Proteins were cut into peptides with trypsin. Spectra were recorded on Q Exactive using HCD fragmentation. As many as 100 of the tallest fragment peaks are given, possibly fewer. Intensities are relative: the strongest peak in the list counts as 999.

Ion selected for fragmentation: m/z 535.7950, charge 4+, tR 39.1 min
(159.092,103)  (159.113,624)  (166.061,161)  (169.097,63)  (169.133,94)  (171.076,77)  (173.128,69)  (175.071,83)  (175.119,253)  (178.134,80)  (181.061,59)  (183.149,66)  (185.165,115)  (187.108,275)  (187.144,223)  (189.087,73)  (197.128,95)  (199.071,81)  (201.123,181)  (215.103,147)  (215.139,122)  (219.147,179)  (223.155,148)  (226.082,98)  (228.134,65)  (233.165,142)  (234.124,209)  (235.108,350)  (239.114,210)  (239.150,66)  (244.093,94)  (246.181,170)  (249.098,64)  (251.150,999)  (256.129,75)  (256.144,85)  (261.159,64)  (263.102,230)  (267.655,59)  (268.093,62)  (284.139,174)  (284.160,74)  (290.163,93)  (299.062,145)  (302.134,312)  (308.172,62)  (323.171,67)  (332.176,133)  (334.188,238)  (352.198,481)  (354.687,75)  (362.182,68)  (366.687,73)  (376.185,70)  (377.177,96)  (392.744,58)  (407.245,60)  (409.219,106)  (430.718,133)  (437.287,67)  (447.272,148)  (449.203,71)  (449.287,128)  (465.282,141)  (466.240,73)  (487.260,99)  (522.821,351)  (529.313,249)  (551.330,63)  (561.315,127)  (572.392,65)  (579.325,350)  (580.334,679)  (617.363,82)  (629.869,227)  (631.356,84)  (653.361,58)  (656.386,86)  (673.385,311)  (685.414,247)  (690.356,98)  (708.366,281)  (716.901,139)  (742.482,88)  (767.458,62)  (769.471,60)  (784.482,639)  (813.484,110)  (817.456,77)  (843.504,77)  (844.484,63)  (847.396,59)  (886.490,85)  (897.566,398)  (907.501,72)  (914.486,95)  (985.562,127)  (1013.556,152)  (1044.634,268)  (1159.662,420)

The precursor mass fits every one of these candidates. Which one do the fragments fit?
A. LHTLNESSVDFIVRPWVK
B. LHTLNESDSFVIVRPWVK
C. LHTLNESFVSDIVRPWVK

Result: A, LHTLNESSVDFIVRPWVK. Matched b and y ions per candidate: 21 for A, 16 for B and 16 for C.

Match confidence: 0.99
Ion assignments:
- W immonium, 159.09
- int(SV-CO), 159.11
- int(SV-H2O), 169.10
- int(SS), 175.07
- int(SV), 187.11
- int(TL-CO), 187.14
- int(TL-H2O), 197.13
- int(VD), 215.10
- int(TL), 215.14
- a2, 223.16
- int(NE-H2O), 226.08
- int(LN), 228.13
- int(FI-CO), 233.17
- int(DF-CO), 235.11
- int(HT), 239.11
- int(NE), 244.09
- y2, 246.18
- b2, 251.15
- int(PW-CO), 256.14
- int(FI), 261.16
- int(DF), 263.10
- int(PW), 284.14
- b5++, 290.16
- int(SVD), 302.13
- b3-H2O, 334.19
- b3, 352.20
- b6++, 354.69
- int(DFI), 376.19
- y6++, 392.74
- a4, 437.29
- b4-H2O, 447.27
- int(SVDF), 449.20
- y7++, 449.29
- b4, 465.28
- int(HTLN), 466.24
- y8++, 522.82
- y4, 529.31
- a5, 551.33
- b5-H2O, 561.32
- b5, 579.33
- y9++, 580.33
- y10++, 629.87
- y11++, 673.39
- y5, 685.41
- b6-H2O, 690.36
- b6, 708.37
- y12++, 716.90
- y6-NH3, 767.46
- y6, 784.48
- y7, 897.57
- y8, 1044.63
- y9, 1159.66